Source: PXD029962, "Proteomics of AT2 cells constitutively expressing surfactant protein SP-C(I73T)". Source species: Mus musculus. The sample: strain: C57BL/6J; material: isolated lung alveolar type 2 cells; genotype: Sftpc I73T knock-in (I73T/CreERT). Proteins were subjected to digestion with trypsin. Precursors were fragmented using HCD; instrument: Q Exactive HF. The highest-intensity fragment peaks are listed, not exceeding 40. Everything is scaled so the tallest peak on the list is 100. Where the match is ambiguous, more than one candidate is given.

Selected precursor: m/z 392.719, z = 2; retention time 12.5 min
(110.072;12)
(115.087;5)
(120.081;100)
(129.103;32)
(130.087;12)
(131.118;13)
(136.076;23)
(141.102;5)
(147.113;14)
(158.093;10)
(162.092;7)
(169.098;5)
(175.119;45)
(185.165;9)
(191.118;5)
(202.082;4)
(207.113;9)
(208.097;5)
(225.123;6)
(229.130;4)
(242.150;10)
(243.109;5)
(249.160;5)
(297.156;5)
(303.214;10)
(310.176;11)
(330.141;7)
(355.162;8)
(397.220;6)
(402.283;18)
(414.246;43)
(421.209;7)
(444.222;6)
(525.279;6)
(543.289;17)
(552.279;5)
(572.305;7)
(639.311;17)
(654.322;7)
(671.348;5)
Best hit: LQEPAAR
Confidence: very strong, 99%
PTMs: none | Calculated mass: 783.4239 Da | Intensity explained: 31% | Bond coverage: 4 of 6 | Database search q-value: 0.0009 | From protein: Acyl-Coenzyme A dehydrogenase family, member 12 (Acad12, D3Z7X0) | Position in protein: 547-553 | Organism: Mus musculus | Observed mass: 783.423 Da | Stretches of unproven order: P4-A6
Fragment annotation:
(110.072;12) ?
(115.087;5) ?
(120.081;100) ?
(129.103;32) ?
(130.087;12) ?
(131.118;13) ?
(136.076;23) ?
(141.102;5) ?
(147.113;14) ?
(158.093;10) y1-NH3
(162.092;7) ?
(169.098;5) ?
(175.119;45) y1
(185.165;9) ?
(191.118;5) ?
(202.082;4) ?
(207.113;9) ?
(208.097;5) ?
(225.123;6) b2-NH3
(229.130;4) y2-NH3
(242.150;10) b2
(243.109;5) ?
(249.160;5) ?
(297.156;5) ?
(303.214;10) ?
(310.176;11) ?
(330.141;7) ?
(355.162;8) int. QEP
(397.220;6) y4-NH3
(402.283;18) ?
(414.246;43) y4
(421.209;7) ?
(444.222;6) ?
(525.279;6) y5-H2O
(543.289;17) y5
(552.279;5) ?
(572.305;7) ?
(639.311;17) ?
(654.322;7) y6-NH3
(671.348;5) y6